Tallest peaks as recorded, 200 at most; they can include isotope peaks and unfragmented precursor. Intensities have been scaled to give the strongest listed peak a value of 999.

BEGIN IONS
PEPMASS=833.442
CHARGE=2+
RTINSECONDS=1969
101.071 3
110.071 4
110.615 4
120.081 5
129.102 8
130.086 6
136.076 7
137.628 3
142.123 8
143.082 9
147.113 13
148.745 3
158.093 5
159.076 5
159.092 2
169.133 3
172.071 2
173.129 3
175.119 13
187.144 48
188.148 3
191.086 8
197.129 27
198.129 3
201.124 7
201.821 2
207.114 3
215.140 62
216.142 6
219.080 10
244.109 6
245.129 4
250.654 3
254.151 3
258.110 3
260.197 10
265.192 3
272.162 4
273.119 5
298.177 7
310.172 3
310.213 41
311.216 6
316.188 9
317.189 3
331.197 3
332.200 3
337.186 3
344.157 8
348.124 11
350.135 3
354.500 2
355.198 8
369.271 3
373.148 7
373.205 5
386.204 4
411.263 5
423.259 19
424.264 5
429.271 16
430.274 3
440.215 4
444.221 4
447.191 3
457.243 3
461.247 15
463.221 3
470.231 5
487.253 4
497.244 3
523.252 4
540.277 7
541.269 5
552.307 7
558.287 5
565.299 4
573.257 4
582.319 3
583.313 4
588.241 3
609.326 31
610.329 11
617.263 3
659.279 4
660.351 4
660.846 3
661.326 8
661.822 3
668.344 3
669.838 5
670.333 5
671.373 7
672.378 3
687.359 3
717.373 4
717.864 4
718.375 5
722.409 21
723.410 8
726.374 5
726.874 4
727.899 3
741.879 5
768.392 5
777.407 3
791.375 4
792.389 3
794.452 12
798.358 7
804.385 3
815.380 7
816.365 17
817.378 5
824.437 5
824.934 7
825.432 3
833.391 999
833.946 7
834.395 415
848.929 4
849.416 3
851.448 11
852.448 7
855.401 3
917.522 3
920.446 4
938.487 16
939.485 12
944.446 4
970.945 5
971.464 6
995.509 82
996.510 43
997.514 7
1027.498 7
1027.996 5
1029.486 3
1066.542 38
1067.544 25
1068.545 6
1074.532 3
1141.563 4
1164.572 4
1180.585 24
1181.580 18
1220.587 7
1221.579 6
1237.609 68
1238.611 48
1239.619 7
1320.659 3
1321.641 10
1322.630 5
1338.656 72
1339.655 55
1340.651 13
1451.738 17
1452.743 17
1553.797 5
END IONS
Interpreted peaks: 147.11 [y1]; 260.20 [y2]; 423.26 [y3]; 552.31 [y4]; 609.33 [y5]; 722.41 [y6]; 851.45 [y7]; 938.49 [y8]; 995.51 [y9]; 1066.54 [y10]; 1180.59 [y11]; 1237.61 [y12]; 1338.66 [y13]; 669.84 [y13++]; 1451.74 [y14]; 726.37 [y14++]; 215.14 [b2]; 429.27 [b4]; 671.37 [b7]; 129.10 [y1-H2O]; 130.09 [y1-NH3]; 1220.59 [y12-NH3]; 1321.64 [y13-NH3]; 717.37 [y14-H2O++]; 717.86 [y14-NH3++]; 197.13 [b2-H2O]; 310.21 [b3-H2O]; 411.26 [b4-H2O]; 582.32 [b6-H2O]; 583.31 [b6-NH3]; 187.14 [a2]; 824.44 [parent-H2O++]; 824.93 [parent-NH3++]; 159.08 [int. TG]; 172.07 [int. GN]; 254.15 [int. ITG-H2O]; 272.16 [int. ITG]; 273.12 [int. TGN]; 298.18 [int. TIT-H2O]; 316.19 [int. TIT]; 344.16 [int. TGNA]; 350.14 [int. GEY]; 386.20 [int. ITGN]; 463.22 [int. LGEY]; 136.08 [immonium Y]; 188.15 [a2 13C]; 216.14 [b2 13C]; 311.22 [b3-H2O 13C]; 317.19 [int. TIT 13C]; 424.26 [y3 13C]; 430.27 [b4 13C]; 610.33 [y5 13C]; 670.33 [y13++ 13C]; 672.38 [b7 13C]; 723.41 [y6 13C]; 726.87 [y14++ 13C]; 825.43 [parent-NH3++ 13C]; 852.45 [y7 13C]; 939.49 [y8 13C]; 996.51 [y9 13C]; 997.51 [y9 13C2]; 1067.54 [y10 13C]; 1068.55 [y10 13C2]; 1181.58 [y11 13C]; 1238.61 [y12 13C]; 1239.62 [y12 13C2]; 1339.66 [y13 13C]; 1340.65 [y13 13C2]; 1452.74 [y14 13C]
Ranked matches:
1) ITITGNAGSELGEYLK	99%
PTMs: none
Formula: C73H120N18O26
Theoretical neutral mass: 1664.8621 Da
Intensity explained: 37%
Bond coverage: 14 of 15
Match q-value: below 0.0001
From protein: Tungsten-containing formylmethanofuran dehydrogenase 2 subunit C (fwdC, P0CW43)
Measured neutral mass: 1664.869 Da
Order not fixed by the main ion series: I1-T2

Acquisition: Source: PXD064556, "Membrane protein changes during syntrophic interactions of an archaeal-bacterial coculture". The study's record names Nitratidesulfovibrio vulgaris str. Hildenborough and Methanococcus maripaludis S2. Conditions of this sample: treatment: monoculture; material: whole cells; medium: CCMA medium, anaerobic, 37 °C; time: stationary phase. enzyme=trypsin. Tandem mass spectra were obtained on Orbitrap Exploris 480 by means of HCD fragmentation.